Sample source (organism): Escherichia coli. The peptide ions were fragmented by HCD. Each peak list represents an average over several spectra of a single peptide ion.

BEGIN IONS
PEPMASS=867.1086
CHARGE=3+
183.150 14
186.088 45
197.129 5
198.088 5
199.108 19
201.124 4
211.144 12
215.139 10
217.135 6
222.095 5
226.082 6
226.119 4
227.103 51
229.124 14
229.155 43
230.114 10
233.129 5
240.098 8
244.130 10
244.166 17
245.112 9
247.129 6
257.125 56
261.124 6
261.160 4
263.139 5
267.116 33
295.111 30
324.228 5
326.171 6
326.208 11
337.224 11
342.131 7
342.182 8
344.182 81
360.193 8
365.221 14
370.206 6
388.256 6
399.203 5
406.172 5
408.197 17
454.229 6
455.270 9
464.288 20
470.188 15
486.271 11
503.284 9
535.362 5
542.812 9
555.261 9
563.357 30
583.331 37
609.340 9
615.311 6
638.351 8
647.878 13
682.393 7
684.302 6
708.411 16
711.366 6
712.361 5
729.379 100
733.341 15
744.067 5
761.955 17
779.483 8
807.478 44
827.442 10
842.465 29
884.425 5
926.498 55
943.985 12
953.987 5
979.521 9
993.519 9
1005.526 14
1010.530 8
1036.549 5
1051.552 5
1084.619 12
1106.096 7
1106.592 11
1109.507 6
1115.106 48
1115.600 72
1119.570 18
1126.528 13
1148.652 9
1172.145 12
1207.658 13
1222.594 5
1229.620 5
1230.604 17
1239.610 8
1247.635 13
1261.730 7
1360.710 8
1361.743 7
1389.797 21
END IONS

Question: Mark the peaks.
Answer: 388.256 y3, 503.284 y4, 729.379 y6, 842.465 y7, 1005.526 y8, 1119.570 y9, 1247.635 y10, 1360.710 y11, 295.111 b2, 408.197 b3, 555.261 b4, 684.302 b5, 884.425 b7, 1126.528 b9, 1239.610 b10, 711.366 y6-H2O, 712.361 y6-NH3, 1229.620 y10-H2O, 1230.604 y10-NH3, 1109.507 b9-NH3, 1222.594 b10-NH3, 267.116 a2, 342.131 internal-PED, 406.172 internal-QNY, 470.188 internal-PEDQ

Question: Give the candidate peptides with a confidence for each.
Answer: MYLFESLNQLIQNYLPEDQIK [0.99]

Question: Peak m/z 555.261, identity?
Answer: Ion: b4. m/z: 555.261. Corresponds to the first 4 residues (MYLF), charge 1+.

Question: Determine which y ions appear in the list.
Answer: y3, y4, y6, y7, y8, y9, y10 and y11.